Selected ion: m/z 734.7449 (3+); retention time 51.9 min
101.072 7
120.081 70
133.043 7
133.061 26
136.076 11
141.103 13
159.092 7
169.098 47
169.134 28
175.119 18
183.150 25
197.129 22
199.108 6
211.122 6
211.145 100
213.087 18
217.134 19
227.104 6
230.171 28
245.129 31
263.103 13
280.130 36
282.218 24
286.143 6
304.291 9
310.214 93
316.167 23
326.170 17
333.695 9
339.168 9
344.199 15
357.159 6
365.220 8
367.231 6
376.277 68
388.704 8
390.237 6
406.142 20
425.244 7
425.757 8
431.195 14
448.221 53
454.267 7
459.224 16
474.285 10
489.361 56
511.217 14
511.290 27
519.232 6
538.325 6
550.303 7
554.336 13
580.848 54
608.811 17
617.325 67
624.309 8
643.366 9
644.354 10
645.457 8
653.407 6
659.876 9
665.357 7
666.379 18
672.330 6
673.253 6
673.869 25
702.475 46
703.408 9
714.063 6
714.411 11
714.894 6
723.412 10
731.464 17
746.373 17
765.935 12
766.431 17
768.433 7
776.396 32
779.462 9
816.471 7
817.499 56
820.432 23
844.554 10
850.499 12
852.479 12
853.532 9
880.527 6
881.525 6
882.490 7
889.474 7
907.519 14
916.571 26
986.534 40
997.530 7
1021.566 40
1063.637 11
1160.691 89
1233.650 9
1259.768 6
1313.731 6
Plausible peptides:
* [+229.1629]-HIADLAGNPDLVLPVPAFN, 99%
Mods: a TMT 6/10/11-plex tag on the N-terminus | Precursor error: +3.7 ppm | Bond coverage: 12 of 18 | Source protein: Beta-enolase (Eno3, P15429) | Protein's organism: Rattus norvegicus | Termini: one end was not made by the enzyme | Residues the ladder does not order: I2-D4, P9-D10, L13-V15, P16-A17
Annotated peaks:
310.214	int(VLP)
120.081	immonium F
617.325	b10(2+)
448.221	y4
1021.566	b8
280.130	y2
230.171	cleaved tag
511.290	b8(2+)
133.061	y1
673.869	b11(2+)
316.167	int(PAF)
666.379	b4
608.811	b10-NH3(2+)
326.170	int(PDL)
431.195	y4-NH3
907.519	b7
263.103	y2-NH3
850.499	b6
723.412	b12(2+)
1233.650	b10
779.462	b5
333.695	b4(2+)
425.757	b6(2+)
365.220	int(PVPA)
454.267	b7(2+)
665.357	b11-NH3(2+)
425.244	int(PDLV)
390.237	b5(2+)
367.231	b1
714.894	b12-NH3(2+)
538.325	int(PDLVL)

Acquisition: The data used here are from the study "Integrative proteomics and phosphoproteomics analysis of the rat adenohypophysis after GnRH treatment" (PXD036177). Sample source (organism): Rattus norvegicus. The sample: material: adenohypophysis; multiplexed conditions: negative control and GnRH (gonadorelin) treated. Digestion was done with trypsin. Setup: Q Exactive HF, HCD.